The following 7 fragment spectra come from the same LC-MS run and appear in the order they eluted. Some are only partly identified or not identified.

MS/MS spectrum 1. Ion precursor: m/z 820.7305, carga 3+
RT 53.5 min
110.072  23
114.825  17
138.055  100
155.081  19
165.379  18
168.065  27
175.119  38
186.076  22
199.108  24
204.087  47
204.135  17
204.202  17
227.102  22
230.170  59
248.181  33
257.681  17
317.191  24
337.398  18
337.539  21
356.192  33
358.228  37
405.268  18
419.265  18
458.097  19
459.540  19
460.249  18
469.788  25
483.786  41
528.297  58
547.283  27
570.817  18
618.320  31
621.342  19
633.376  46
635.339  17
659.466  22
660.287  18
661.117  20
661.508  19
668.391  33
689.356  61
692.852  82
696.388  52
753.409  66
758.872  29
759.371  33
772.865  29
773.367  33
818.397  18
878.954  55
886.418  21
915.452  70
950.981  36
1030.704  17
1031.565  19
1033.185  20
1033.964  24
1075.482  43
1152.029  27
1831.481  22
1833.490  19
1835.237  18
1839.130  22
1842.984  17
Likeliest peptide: (tmt)-K(tmt)SYESSEDC(cam)PEAASSPTR picked at isotope +1 (high, 99%)
Molecular formula: C96[13C]8H165N25[15N]2O39S; Cleavages seen: 12 of 17; Observed mass: 2459.170 Da (M+1 peak)
Matched peaks:
175.119 → y1
460.249 → y4
547.283 → y5
618.320 → y6
689.356 → y7
818.397 → y8
915.452 → y9
1075.482 → y10
419.265 → b3 2+
483.786 → b4 2+
570.817 → b6 2+
635.339 → b7 2+
692.852 → b8 2+
772.865 → b9 2+
356.192 → y3-NH3
230.170 → cleaved tag
773.367 → b9 2+ iso1

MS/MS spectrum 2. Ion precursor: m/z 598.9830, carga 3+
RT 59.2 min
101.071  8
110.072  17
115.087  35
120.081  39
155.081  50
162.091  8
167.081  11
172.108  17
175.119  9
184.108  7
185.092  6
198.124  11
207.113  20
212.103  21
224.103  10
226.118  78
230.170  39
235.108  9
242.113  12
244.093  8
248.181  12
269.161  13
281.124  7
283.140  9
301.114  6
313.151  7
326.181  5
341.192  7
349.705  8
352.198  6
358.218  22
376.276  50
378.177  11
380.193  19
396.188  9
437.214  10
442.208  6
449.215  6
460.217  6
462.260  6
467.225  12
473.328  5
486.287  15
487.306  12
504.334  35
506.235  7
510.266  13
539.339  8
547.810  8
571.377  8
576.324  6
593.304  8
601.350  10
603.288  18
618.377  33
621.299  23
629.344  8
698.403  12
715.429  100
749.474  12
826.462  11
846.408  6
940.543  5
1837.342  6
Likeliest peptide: FSPGAPSGPGPQPNQK(tmt) (high, 99%)
Molecular formula: C77[13C]4H124N21[15N]O24; Cleavages seen: 9 of 15; Observed mass: 1793.927 Da
Matched peaks:
376.276 → y1
504.334 → y2
618.377 → y3
715.429 → y4
358.218 → y4 2+
940.543 → y6
547.810 → y8 2+
576.324 → y9 2+
235.108 → b2
460.217 → b5
487.306 → y2-NH3
601.350 → y3-NH3
698.403 → y4-NH3
349.705 → y4-NH3 2+
826.462 → y5-NH3
462.260 → y6-NH3 2+
442.208 → b5-H2O
207.113 → a2
593.304 → precursor-NH3 3+
212.103 → internal GPG
224.103 → internal SPG-H2O
226.118 → internal PGA
242.113 → internal SPG
283.140 → internal GPQ
313.151 → internal SPGA
380.193 → internal PGPQ
396.188 → internal PSGPG
437.214 → internal PQPN
467.225 → internal PGAPSG
101.071 → imm(Q)
120.081 → imm(F)
230.170 → cleaved tag

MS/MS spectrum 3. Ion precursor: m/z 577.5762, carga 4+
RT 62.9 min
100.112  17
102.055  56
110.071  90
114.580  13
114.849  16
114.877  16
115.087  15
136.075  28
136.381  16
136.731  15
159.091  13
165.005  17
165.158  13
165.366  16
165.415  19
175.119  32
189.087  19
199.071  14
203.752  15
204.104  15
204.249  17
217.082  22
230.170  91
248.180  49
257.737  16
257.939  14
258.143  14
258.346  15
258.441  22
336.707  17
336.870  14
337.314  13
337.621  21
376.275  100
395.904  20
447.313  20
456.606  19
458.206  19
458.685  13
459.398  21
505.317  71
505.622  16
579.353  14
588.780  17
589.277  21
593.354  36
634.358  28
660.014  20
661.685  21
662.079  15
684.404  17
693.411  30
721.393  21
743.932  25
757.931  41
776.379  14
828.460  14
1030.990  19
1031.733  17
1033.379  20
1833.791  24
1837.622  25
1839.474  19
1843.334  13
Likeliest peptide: (tmt)-RK(tmt)EPSEISEASEEK(tmt) picked at isotope +1 (high, 99%)
Molecular formula: C90[13C]12H171N22[15N]3O34; Cleavages seen: 7 of 13; Observed mass: 2306.276 Da (M+1 peak)
Matched peaks:
376.275 → y1
505.317 → y2
634.358 → y3
721.393 → y4
593.354 → b6 2+
395.904 → b6 3+
693.411 → b8 2+
757.931 → b9 2+
505.622 → b9 3+
684.404 → b8-H2O 2+
828.460 → b11-NH3 2+
102.055 → imm(E)
230.170 → cleaved tag

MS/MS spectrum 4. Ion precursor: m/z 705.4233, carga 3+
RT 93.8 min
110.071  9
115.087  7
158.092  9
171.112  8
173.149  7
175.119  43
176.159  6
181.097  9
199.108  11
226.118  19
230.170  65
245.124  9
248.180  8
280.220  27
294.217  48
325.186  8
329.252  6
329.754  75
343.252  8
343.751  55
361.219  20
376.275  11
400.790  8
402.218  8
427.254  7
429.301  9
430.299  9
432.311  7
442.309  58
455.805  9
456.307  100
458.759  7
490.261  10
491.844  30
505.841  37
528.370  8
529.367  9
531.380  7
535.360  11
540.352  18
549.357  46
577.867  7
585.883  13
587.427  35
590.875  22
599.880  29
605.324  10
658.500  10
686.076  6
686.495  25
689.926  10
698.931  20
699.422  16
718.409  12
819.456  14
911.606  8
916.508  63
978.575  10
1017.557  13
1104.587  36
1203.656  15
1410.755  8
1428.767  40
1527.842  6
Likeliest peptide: unidentified
Observed mass: 2113.248 Da

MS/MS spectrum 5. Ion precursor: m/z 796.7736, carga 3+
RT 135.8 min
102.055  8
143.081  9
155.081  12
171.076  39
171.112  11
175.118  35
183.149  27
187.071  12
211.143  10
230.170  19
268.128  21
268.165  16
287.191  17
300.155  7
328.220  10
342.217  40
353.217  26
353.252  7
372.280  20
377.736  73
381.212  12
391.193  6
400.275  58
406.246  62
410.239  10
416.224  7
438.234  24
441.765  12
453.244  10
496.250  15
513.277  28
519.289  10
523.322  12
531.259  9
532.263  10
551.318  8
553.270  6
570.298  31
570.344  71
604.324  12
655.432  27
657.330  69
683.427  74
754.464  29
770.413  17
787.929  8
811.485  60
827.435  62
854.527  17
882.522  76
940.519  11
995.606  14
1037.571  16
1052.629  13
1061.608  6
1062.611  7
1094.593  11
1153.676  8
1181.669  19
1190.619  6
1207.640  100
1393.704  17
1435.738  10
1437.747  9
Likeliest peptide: (tmt)-GLP(ox)GIAGALGEP(ox)GPLGISGPP(ox)GAR (medium, 75%)
Observed mass: 2387.299 Da
Matched peaks:
175.118 → y1
416.224 → y4
513.277 → y5
570.298 → y6
657.330 → y7
770.413 → y8
827.435 → y9
940.519 → y10
1037.571 → y11
519.289 → y11 2+
1094.593 → y12
1207.640 → y13
604.324 → y13 2+
1393.704 → y15
287.191 → b1
400.275 → b2
570.344 → b4
683.427 → b5
754.464 → b6
811.485 → b7
882.522 → b8
995.606 → b9
1052.629 → b10
1181.669 → b11
496.250 → y5-NH3
553.270 → y6-NH3
1190.619 → y13-NH3
372.280 → a2
655.432 → a5
854.527 → a8
1153.676 → a11
143.081 → internal P(ox)G-CO
155.081 → internal GP
171.076 → internal P(ox)G
171.112 → internal GI
183.149 → internal PL-CO
187.071 → internal GE
211.143 → internal PL
268.128 → internal P(ox)GP
268.165 → internal GPL
300.155 → internal LGE
381.212 → internal P(ox)GPL
438.234 → internal P(ox)GPLG
551.318 → internal P(ox)GPLGI
102.055 → imm(E)
230.170 → cleaved tag

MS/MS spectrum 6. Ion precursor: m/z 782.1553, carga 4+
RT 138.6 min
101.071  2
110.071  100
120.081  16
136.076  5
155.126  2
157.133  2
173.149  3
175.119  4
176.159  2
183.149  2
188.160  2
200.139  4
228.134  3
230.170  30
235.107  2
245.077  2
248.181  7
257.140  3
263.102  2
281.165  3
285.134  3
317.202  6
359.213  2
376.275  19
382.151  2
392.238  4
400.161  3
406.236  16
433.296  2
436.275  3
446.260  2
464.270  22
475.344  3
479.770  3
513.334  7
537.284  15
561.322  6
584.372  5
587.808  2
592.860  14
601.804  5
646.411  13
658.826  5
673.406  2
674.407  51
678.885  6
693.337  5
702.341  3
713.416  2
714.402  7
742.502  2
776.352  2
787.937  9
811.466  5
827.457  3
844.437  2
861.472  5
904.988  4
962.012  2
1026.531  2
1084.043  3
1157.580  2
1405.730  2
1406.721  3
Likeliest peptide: (tmt)-SFPLHFDENSFFAGDK(tmt)NEAHK(tmt) picked at isotope +1 (high, 99%)
Molecular formula: C135[13C]12H213N32[15N]3O40; Cleavages seen: 19 of 20; Observed mass: 3124.592 Da (M+1 peak)
Matched peaks:
376.275 → y1
513.334 → y2
584.372 → y3
713.416 → y4
827.457 → y5
592.860 → y6 2+
678.885 → y8 2+
714.402 → y9 2+
787.937 → y10 2+
861.472 → y11 2+
904.988 → y12 2+
962.012 → y13 2+
1026.531 → y14 2+
1084.043 → y15 2+
1157.580 → y16 2+
317.202 → b1
464.270 → b2
561.322 → b3
674.407 → b4
811.466 → b5
406.236 → b5 2+
479.770 → b6 2+
537.284 → b7 2+
601.804 → b8 2+
658.826 → b9 2+
702.341 → b10 2+
446.260 → b2-H2O
693.337 → b10-H2O 2+
436.275 → a2
646.411 → a4
235.107 → internal SF
245.077 → internal DE
257.140 → internal HF-CO
263.102 → internal FD
285.134 → internal HF
400.161 → internal HFD
110.071 → imm(H)
120.081 → imm(F)
230.170 → cleaved tag

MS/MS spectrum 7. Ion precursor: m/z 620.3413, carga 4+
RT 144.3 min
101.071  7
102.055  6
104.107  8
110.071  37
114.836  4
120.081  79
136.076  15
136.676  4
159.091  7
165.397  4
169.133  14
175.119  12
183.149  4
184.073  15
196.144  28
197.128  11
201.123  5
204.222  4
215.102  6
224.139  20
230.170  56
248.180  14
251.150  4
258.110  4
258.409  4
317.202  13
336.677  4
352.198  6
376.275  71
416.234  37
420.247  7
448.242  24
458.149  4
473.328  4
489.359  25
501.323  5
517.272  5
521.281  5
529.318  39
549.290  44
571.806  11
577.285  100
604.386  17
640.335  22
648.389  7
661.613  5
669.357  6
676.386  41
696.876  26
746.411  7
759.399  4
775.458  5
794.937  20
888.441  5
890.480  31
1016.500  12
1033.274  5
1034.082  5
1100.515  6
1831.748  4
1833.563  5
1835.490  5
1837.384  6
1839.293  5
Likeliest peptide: (tmt)-ADIFVDPVLHTAC(cam)ALDIK(tmt) and a sodium ion in place of a proton (+21.982 Da), position not fixed by the fragments (fairly high, 90%)
Observed mass: 2477.336 Da
Matched peaks:
376.275 → y1
489.359 → y2
521.281 → y7 2+
571.806 → y8 2+
640.335 → y9 2+
696.876 → y10 2+
746.411 → y11 2+
794.937 → y12 2+
416.234 → b2
529.318 → b3
676.386 → b4
775.458 → b5
890.480 → b6
501.323 → a3
648.389 → a4
169.133 → internal PV-CO
197.128 → internal PV
215.102 → internal VD
251.150 → internal LH
352.198 → internal LHT
110.071 → imm(H)
120.081 → imm(F)
230.170 → cleaved tag

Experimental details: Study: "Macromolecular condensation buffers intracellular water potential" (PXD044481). Source species: Mus musculus. Sample conditions: material: primary lung fibroblasts; tmt channels: control, hypoosmotic, hyperosmotic, low temperature, high temperature (duplicates) mixed in one run. Peptides were produced with trypsin as the protease. How were the spectra acquired? On Q Exactive, using HCD.